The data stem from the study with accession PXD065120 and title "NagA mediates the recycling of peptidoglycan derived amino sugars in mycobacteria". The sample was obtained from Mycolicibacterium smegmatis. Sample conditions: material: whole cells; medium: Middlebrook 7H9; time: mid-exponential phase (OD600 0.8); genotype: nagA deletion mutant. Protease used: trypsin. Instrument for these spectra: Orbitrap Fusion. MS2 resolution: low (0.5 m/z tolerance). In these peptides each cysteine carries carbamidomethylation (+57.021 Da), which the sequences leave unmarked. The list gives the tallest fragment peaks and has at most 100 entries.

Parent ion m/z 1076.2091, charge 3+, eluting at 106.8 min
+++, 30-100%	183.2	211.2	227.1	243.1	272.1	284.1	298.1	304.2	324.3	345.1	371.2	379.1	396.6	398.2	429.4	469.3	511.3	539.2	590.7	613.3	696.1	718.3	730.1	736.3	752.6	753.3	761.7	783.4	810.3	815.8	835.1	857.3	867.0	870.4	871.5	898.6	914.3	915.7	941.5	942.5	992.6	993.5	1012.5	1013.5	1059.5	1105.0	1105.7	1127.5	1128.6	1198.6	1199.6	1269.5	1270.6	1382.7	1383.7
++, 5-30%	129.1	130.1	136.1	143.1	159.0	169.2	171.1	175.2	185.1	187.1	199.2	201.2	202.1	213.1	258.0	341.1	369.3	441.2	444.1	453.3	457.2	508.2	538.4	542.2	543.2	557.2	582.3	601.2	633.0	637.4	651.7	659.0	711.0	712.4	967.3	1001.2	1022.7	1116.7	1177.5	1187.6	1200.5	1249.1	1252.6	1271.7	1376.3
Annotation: 136.1: Imm-Y, 171.1: a2, 175.2: y1, 199.2: b2, 304.2: y2-H2O, 379.1: y3, 542.2: y4, 582.3: b6-NH3, 613.3: y5, 712.4: y6, 718.3: b7-H2O, 736.3: b7, 783.4: y7, 810.3: b15++, 870.4: y8, 871.5: y8 M+1, 941.5: y9, 1012.5: y10, 1127.5: y11, 1128.6: y11 M+1, 1187.6: y23-H2O++, 1198.6: y12, 1249.1: b25-H2O++, 1252.6: y13-NH3, 1269.5: y13, 1270.6: y13 M+1, 1382.7: y14, 1383.7: y14 M+1
Rank 1: TPSNQAHVTNQLDDPLLIAADAASAVAYGFR (99%)
Formula: C141H220N40O47 | Monoisotopic mass: 3225.6055 Da | Precursor mass error: +0.0 ppm | Bonds covered: 16 of 30 | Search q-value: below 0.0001 | Observed mass: 3225.605 Da | Residues whose order the peaks leave open: T1-P2, S3-H7, V8-P15, G29-F30